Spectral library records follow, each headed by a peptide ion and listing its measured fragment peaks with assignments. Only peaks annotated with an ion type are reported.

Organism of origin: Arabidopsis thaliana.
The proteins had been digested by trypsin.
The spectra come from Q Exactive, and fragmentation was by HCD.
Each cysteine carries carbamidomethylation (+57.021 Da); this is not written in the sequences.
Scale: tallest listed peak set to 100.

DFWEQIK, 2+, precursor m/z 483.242
101.071 8 Q immonium
102.055 6 E immonium
120.081 78 F immonium
129.103 15 y1-H2O
130.087 11 y1-NH3
147.113 17 y1
159.092 43 W immonium
214.156 2 int(QI-CO)
230.114 2 int(EQ-CO)
235.108 100 a2
240.098 3 int(EQ-H2O)
242.150 3 int(QI)
258.109 6 int(EQ)
260.198 11 y2
263.104 2 b2
288.135 2 int(WE-CO)
316.128 11 int(WE)
343.679 8 y5-NH3++
370.246 6 y3-H2O
371.230 10 y3-NH3
388.257 9 y3
444.187 23 int(WEQ)
499.289 12 y4-H2O
517.300 20 y4
686.353 5 y5-NH3
703.379 34 y5
Confidence: high, 95%

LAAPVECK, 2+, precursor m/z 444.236
129.103 34 y1-H2O
130.086 11 y1-NH3
133.043 80 C(cam) immonium
147.113 21 y1
157.134 73 a2
185.129 100 b2
256.167 7 b3
289.134 8 y2-H2O
307.143 52 y2
316.657 51 y5++
418.176 36 y3-H2O
436.184 28 y3
535.255 21 y4
632.309 64 y5
703.349 23 y6
774.388 13 y7
Confidence: very high, 99%

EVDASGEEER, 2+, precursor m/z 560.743
102.055 5 a1
175.120 23 y1
201.124 62 a2
211.108 14 b2-H2O
216.098 15 int(ASG)
229.119 43 b2
304.163 10 y2
316.115 6 int(GEE)
316.150 100 a3
326.136 15 b3-H2O
433.205 4 y3
619.274 22 y5
706.302 39 y6
777.337 19 y7
892.369 31 y8
Confidence: very high, 99%